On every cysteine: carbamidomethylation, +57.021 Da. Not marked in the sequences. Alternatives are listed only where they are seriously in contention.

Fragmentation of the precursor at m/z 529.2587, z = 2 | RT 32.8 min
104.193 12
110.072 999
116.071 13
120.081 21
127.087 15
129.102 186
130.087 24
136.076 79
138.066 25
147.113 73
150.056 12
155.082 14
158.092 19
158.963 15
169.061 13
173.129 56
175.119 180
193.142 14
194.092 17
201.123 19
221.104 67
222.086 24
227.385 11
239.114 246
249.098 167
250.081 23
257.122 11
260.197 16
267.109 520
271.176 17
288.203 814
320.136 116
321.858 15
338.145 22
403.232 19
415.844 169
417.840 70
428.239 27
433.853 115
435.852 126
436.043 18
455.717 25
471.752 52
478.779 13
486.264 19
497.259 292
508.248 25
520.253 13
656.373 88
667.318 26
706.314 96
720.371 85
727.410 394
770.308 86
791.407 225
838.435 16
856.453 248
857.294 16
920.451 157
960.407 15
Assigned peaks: 175.12 y1; 288.20 y2; 403.23 y3; 720.37 y6; 791.41 y7; 920.45 y8; 267.11 b2; 338.15 b3; 508.25 b5; 770.31 b7; 158.09 y1-NH3; 271.18 y2-NH3; 486.26 y4-CH4SO; 656.37 y6-CH4SO; 727.41 y7-CH4SO; 856.45 y8-CH4SO; 249.10 b2-H2O; 320.14 b3-H2O; 706.31 b7-CH4SO; 239.11 a2; 497.26 prec-CH4SO++; 520.25 prec-H2O++; 110.07 immonium H
Match: HEAGLM[Oxidation]DLR
ID confidence: very strong, 99%
Alternatives: none
Mods: oxidation on M6
Precursor mass error: +0.6 ppm
Share of listed intensity explained: 77%
Backbone bonds with an ion: 7 of 8
Protein match: Laminin subunit alpha 5 (LAMA5, A0ABI7WF80)
Residues: 2374-2382
Stretches of unproven order: G4-L5

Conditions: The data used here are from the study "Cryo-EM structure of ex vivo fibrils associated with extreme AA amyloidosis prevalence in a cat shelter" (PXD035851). The sample was obtained from Felis catus. Digestion enzyme: trypsin. For these measurements the instrument was Q Exactive and fragmentation was done by HCD.